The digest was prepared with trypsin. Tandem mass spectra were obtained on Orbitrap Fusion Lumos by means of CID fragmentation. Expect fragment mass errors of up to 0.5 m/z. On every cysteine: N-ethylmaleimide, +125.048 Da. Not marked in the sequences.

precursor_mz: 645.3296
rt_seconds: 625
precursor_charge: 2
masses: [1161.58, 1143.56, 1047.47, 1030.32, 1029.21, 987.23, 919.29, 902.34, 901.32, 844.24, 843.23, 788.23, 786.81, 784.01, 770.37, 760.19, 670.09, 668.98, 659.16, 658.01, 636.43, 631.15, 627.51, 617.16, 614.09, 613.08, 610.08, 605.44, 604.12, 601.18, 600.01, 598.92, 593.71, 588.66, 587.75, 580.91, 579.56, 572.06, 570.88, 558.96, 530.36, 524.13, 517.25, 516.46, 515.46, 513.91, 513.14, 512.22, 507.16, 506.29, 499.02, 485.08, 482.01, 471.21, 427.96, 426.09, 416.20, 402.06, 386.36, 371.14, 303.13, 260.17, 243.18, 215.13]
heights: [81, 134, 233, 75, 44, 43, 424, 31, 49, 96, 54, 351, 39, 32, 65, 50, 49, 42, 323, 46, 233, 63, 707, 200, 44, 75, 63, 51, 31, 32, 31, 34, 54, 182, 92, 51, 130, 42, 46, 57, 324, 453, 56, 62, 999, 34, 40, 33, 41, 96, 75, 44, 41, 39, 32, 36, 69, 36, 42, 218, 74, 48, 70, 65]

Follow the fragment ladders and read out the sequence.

The neutral mass is 1288.645 Da for the 2+ precursor at m/z 645.3296.

In the y series, reading runs from the C-terminus and begins at water plus a proton (19.018):
y2 303.13: +284.11 = a gap, perhaps F + H, or H + M(+15.99), or K/Q + R
y3 416.20: +113.07 = L/I
y4 530.36: +114.16 = N
y5 659.16: +128.80 = E
y6 788.23: +129.07 = E
y7 919.29: +131.06 = M
y8 1047.47: +128.18 = K/Q
The whole peptide (MH+) lies 242.18 above the last y ion, matching a gap, perhaps E + L/I, or K/Q + N

b series, N-terminal residue first, counted from a proton (1.007):
b2 243.18: +242.17 = a gap, perhaps E + L/I, or K/Q + N
b3 371.14: +127.96 = K/Q
b5 631.15: +260.01 = a gap, perhaps E + M, or F + L/I, or L/I + M(+15.99), or P + Y
b6 760.19: +129.04 = E
b? 1143.56: +383.37 = residues not identified by this step
From: last b ion; to: whole peptide (MH+ - H2O); difference: 128.08 = K/Q

The complement of y 303.13 lies 156.03 from b 1143.56: R

Together the steps give (242.17 Da)(K/Q)MEENLR(K/Q), with each open stretch written as its mass. L = Leu or Ile.

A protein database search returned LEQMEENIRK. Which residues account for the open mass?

The gap of 242.17 is LE, calculated 242.127.
The whole peptide comes to 1288.645 Da, against 1288.645 measured.

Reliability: firm, 99%
Annotated peaks:
215.13 → a2
243.18 → b2
303.13 → y2
371.14 → b3
416.20 → y3
485.08 → b4-NH3
512.22 → y4-H2O
515.46 → y8-H2O^2
524.13 → y8^2
530.36 → y4
588.66 → y9^2
613.08 → b5-H2O
631.15 → b5
636.43 → parent-H2O^2
659.16 → y5
760.19 → b6
770.37 → y6-H2O
788.23 → y6
901.32 → y7-H2O
919.29 → y7
1047.47 → y8
1143.56 → b9